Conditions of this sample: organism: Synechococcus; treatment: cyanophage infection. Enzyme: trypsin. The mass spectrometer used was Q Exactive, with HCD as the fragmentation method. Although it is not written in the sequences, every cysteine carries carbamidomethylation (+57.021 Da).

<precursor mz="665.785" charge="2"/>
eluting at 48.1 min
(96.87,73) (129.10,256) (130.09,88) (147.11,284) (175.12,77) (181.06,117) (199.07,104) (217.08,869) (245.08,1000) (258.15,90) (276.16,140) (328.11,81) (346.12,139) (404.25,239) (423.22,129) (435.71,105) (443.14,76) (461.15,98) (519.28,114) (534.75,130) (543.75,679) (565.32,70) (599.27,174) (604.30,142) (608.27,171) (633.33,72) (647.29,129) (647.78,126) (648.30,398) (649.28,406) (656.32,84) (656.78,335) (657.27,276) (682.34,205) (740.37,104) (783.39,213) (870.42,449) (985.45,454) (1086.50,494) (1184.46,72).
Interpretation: DETDSTYDKEK 99%
Elemental formula: C54H83N13O26
Theoretical neutral mass: 1329.5572 Da
Bond coverage: 10 of 10
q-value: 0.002
Peptide ends: one end was not made by the enzyme
Annotated peaks:
  245.08 b2
  217.08 a2
  543.75 y9++
  1086.50 y9
  985.45 y8
  870.42 y7
  656.78 prec-H2O++
  147.11 y1
  657.27 prec-NH3++
  129.10 y1-H2O
  404.25 y3
  783.39 y6
  682.34 y5
  599.27 y10-H2O++
  608.27 y10++
  276.16 y2
  346.12 b3
  534.75 y9-H2O++
  519.28 y4
  435.71 y7++
  461.15 b4
  258.15 y2-H2O
  130.09 y1-NH3
  328.11 b3-H2O
  443.14 b4-H2O
  1184.46 b10